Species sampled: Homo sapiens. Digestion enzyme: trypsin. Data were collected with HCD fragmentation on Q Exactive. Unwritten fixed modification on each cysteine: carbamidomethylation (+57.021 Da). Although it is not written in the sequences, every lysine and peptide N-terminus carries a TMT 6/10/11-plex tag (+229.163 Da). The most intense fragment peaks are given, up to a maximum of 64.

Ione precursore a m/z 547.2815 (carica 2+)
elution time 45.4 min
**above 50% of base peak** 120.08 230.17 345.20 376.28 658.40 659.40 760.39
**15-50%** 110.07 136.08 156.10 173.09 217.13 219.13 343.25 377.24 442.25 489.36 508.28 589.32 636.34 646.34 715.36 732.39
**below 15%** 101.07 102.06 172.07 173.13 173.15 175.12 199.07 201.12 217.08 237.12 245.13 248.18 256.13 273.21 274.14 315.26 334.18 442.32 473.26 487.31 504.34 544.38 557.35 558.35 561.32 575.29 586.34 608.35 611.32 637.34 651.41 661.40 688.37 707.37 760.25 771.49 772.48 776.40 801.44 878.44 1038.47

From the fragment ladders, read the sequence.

The precursor's neutral mass is 1092.548 Da, given m/z 547.2815 and charge 2+.

b-ion ladder, read starting at the N-terminus, from a single proton (1.007):
b1 345.20: +344.19 = D with the terminal +229.16
b2 442.25: +97.05 = P
b3 589.32: +147.07 = F
b4 646.34: +57.02 = G
b5 760.39: +114.05 = N
Gap from the last b ion to MH+ - H2O: 315.16 = an open gap

What the steps support is DPFGN<gap 315.16>; they leave the rest open.

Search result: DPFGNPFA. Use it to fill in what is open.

PFA weighs 315.158, for the gap of 315.16.
Calculated mass 1092.544 Da; observed 1092.548 Da.

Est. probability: 95%
Assigned peaks: [(120.08, "immonium F"), (230.17, "tag ion"), (237.12, "y_2"), (334.18, "y_3"), (345.20, "b_1"), (442.25, "b_2"), (561.32, "a_3"), (589.32, "b_3"), (646.34, "b_4"), (732.39, "a_5"), (760.39, "b_5")]